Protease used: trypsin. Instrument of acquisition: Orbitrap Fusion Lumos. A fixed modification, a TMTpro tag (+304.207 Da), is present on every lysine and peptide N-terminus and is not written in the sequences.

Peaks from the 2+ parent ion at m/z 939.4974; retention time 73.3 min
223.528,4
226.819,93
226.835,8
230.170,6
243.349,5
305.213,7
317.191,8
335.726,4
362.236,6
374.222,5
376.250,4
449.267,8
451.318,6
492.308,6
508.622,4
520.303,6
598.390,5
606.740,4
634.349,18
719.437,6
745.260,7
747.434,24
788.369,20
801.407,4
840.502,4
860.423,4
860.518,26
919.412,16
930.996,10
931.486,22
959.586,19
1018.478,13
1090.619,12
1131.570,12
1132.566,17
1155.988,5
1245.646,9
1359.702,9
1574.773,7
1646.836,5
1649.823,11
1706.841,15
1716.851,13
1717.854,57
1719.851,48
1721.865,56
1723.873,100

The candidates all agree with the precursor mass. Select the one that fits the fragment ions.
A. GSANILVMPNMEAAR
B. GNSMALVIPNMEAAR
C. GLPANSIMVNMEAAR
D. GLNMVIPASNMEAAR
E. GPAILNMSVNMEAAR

It's A: GSANILVMPNMEAAR. The b and y ions that match come to 13 for A, 4 for B, 2 for C, 2 for D and 2 for E.

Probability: 0.99
Fragment ions: 317.191 [y3] | 788.369 [y7] | 919.412 [y8] | 1018.478 [y9] | 1131.570 [y10] | 362.236 [b1] | 449.267 [b2] | 520.303 [b3] | 634.349 [b4] | 747.434 [b5] | 860.518 [b6] | 959.586 [b7] | 1090.619 [b8] | 492.308 [a3] | 719.437 [a5] | 930.996 [p-NH3^2] | 305.213 [intact tag]